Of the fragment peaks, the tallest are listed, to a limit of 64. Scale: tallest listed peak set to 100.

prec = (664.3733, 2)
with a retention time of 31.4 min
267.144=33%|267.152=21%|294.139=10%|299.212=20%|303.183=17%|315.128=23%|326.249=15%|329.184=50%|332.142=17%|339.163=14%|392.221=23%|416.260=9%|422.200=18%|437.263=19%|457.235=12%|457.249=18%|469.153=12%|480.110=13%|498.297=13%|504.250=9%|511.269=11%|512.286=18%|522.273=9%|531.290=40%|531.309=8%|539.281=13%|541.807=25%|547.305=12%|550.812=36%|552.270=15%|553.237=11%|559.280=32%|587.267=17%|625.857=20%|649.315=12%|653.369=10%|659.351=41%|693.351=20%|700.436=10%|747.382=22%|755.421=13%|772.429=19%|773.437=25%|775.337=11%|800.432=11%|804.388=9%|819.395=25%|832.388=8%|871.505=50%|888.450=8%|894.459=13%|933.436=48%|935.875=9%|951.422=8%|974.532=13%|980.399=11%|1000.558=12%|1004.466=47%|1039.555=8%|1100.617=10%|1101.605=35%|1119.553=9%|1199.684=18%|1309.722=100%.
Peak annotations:
mz,ion
416.260,y4
659.351,y6
772.429,y7
871.505,y8
1100.617,y10
550.812,y10^2
1199.684,y11
329.184,b3
457.235,b4
755.421,y7-17
541.807,y10-18^2
539.281,b5-17
894.459,b8-18
Putative peptide: QVTQVLENAVAR
P(correct): 0.99
Mods: none | Chemical formula: C56H98N18O19 | Cleavages seen: 7 of 11 | Protein match: AcrB/AcrD/AcrF multidrug efflux protein (BruAb1_0303, Q57F78) | Position in protein: 70-81
Looks chimeric with: VLLAESDALENR (2+, m/z 665.35): y4 531.290, y7 804.388, y8 933.436, y9 1004.466

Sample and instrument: Sample species: Brucella abortus. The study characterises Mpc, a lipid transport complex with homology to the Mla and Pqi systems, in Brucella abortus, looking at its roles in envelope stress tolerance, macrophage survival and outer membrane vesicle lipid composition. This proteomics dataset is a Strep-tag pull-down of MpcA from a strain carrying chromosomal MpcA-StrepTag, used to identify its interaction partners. Recorded for this sample: material: cell lysate; extract: Strep-tag affinity pull-down of MpcA (MagStrep XT beads). The proteins underwent trypsin digestion. Data were collected on timsTOF Pro.